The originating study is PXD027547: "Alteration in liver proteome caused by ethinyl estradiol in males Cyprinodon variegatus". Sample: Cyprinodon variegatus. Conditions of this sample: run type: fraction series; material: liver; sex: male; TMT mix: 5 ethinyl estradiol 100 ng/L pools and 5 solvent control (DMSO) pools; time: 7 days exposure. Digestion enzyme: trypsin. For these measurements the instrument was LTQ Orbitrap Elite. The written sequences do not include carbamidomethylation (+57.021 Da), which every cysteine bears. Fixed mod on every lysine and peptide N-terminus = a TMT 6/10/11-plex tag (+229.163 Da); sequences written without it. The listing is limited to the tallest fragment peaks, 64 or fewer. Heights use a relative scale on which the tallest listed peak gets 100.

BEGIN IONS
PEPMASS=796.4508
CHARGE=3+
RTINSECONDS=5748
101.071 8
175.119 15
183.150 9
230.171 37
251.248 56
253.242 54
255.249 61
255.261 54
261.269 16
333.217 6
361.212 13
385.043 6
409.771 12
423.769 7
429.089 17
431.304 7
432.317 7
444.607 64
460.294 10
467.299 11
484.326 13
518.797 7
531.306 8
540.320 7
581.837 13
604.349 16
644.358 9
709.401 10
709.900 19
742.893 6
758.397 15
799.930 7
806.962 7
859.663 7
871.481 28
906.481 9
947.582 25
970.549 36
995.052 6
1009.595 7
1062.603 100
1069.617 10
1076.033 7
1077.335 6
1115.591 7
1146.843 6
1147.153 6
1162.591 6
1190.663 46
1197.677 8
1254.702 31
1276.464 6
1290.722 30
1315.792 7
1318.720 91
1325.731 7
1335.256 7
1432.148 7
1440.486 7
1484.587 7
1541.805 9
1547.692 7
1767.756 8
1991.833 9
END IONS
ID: KMQTDQQVVINCPIVR [high, 98%]
PTMs: only the fixed ones
Theoretical neutral mass: 2386.3231 Da
Precursor mass error: +3.1 ppm
Neutral mass: 2386.331 Da
Peak assignments:
m/z 175.119: y1
m/z 484.326: y4
m/z 644.358: y5
m/z 758.397: y6
m/z 871.481: y7
m/z 970.549: y8
m/z 1069.617: y9
m/z 1197.677: y10
m/z 1325.731: y11
m/z 1541.805: y13
m/z 423.769: b3++
m/z 947.582: b4
m/z 1062.603: b5
m/z 1190.663: b6
m/z 1318.720: b7
m/z 709.401: b8++
m/z 467.299: y4-NH3
m/z 806.962: b10-NH3++
m/z 1290.722: a7
m/z 101.071: Q immonium
m/z 230.171: whole tag